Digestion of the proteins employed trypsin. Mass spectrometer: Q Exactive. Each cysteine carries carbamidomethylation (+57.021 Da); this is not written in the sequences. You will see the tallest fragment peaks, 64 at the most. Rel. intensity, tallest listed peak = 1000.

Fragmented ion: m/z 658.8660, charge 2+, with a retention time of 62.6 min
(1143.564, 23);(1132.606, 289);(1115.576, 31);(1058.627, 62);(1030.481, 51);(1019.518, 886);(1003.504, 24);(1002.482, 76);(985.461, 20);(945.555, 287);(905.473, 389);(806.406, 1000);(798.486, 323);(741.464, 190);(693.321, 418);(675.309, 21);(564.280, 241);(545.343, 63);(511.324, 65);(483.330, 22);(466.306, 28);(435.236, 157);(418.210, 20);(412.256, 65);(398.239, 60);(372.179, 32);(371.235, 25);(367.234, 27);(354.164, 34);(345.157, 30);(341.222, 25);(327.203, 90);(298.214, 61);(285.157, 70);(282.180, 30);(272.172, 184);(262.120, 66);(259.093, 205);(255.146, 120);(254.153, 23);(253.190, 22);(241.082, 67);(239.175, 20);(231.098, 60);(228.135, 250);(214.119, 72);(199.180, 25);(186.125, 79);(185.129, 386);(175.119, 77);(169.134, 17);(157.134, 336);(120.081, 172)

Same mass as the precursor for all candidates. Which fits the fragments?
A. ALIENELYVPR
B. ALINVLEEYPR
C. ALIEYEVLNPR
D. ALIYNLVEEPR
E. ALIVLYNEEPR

B fits best. b and y ion matches: 7 for A, 13 for B, 6 for C, 6 for D and 6 for E.

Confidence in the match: 99%
Fragment assignments: 806.41: y6 | 1019.52: y8 | 693.32: y5 | 905.47: y7 | 185.13: b2 | 157.13: a2 | 1132.61: y9 | 228.14: int(IN) | 564.28: y4 | 272.17: y2 | 435.24: y3 | 255.15: y2-NH3 | 327.20: int(INV) | 186.13: int(NV-CO) | 175.12: y1 | 214.12: int(NV) | 412.26: b4 | 511.32: b5 | 298.21: b3 | 1115.58: y9-NH3 | 341.22: int(LIN) | 483.33: a5 | 675.31: y5-H2O | 418.21: y3-NH3
Looks chimeric with: EEIFGPVASVIR/2 at m/z 658.87, with 259.09: b2 | 372.18: b3 | 545.34: y5 | 741.46: y7 | 798.49: y8 | 945.56: y9